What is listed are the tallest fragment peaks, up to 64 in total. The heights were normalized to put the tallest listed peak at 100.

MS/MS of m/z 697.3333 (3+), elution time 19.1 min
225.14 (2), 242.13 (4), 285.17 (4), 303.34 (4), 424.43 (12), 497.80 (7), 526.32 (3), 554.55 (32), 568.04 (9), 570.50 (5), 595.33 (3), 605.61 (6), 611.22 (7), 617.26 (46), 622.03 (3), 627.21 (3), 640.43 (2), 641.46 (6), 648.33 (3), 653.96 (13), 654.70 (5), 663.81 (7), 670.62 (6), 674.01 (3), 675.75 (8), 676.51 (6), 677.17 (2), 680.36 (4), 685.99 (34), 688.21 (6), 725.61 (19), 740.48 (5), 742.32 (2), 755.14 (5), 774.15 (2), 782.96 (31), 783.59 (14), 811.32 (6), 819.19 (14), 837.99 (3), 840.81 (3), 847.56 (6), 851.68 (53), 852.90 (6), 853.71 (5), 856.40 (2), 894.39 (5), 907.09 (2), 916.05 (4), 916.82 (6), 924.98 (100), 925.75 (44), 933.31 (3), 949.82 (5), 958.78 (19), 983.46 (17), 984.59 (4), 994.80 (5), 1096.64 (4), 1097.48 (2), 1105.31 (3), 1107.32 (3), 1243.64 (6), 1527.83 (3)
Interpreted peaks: 924.98: y15++ | 851.68: y14++ | 617.26: y15+++ | 554.55: y8++ | 782.96: y13++ | 958.78: b16++ | 725.61: y12++ | 983.46: b9+ | 819.19: b14++ | 653.96: y16-H2O+++ | 424.43: y6++ | 568.04: y14+++ | 675.75: y11++ | 847.56: y6+ | 811.32: b7+ | 1243.64: b11+ | 641.46: b5+ | 740.48: b6+ | 755.14: b13++ | 894.39: b15++ | 1096.64: b10+ | 242.13: b2+ | 303.34: y2+ | 285.17: y2-H2O+ | 984.59: b9+ iso1 | 526.32: b4+ | 640.43: y10++ | 225.14: b2-NH3+ | 1097.48: b10+ iso1
Likeliest peptide: LQFHDVAGDIFHQQC(triox)KR, probability 85%
Monoisotopic mass: 2088.9800 Da
Error: -0.9 ppm
Cleavages seen: 13 of 16
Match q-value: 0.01
Protein match: Glucose-6-phosphate 1-dehydrogenase (G6PD, P11413)
Position in protein: 371-387
Protein's organism: Homo sapiens
Observed mass: 2088.978 Da
Stretches of unproven order: L1-Q2, G8-D9, H12-Q13

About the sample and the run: Source species: Homo sapiens. Conditions of this sample: strain: HEK293T; material: Flag-immunopurified G6PD from cells; genotype: G6PD site-specific acetyl-lysine K386; extract: in-gel trypsin digest of G6PD band. Digestion enzyme: trypsin. Spectra from LTQ Orbitrap, fragmentation method CID. Fragment tolerance: 0.5 m/z.